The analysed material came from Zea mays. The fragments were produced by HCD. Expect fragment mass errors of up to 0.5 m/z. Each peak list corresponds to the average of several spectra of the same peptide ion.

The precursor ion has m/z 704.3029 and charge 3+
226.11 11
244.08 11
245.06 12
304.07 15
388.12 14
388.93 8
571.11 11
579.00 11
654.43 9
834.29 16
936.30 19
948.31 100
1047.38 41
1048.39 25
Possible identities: {"KADSADTSC[Carbamidomethyl]QVDENQSAER": "probable, 90%"}
Modified residues: carbamidomethylation on C9; Chemical formula: C80H131N27O38S; Order not shown by the fragments: K1-C9, D12-A17, E18-R19
Identified fragments: 304.07 = y2, 571.11 = b6-NH3, 936.30 = b9, 948.31 = y8, 1047.38 = y9, 1048.39 = y9 isotope